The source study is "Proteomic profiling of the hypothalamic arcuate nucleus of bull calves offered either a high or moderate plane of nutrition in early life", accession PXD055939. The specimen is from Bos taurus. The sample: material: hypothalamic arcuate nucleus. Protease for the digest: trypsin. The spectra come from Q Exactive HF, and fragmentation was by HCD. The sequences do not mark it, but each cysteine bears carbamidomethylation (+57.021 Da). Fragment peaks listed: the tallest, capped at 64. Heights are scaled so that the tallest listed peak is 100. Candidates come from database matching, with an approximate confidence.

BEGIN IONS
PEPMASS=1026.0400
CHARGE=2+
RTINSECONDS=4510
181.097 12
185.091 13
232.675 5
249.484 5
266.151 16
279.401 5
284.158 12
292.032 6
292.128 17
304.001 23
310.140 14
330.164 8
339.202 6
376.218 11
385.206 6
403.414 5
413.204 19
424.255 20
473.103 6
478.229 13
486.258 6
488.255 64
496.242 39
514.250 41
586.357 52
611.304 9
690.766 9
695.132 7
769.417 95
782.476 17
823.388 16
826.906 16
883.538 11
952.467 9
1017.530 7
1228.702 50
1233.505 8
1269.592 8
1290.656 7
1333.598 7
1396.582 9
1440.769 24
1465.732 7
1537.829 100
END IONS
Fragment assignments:
376.218 → y3 +QTK
586.357 → y5 +PI
782.476 → y7 +PV
883.538 → y8 +T
1228.702 → y11 +PTF
1440.769 → y13 +PD
1537.829 → y14 +P
769.417 → y14²⁺
185.091 → b2 +PS
284.158 → b3 +V
413.204 → b4 +E
514.250 → b5 +T
611.304 → b6 +P
823.388 → b8 +PD
1269.592 → b12
1465.732 → b14 +PV
266.151 → b3-H2O
496.242 → b5-H2O
385.206 → a4
486.258 → a5
1017.530 → prec-NH3²⁺
310.140 → internal PPD
330.164 → internal VET
339.202 → internal PIQ
First choice: PSVETPPDPTFTPVPIQTK (prob. 0.99)
Modified residues: none
Residues whose order the peaks leave open: P1-S2, P7-D8, P9-F11, P13-V14, P15-I16, Q17-K19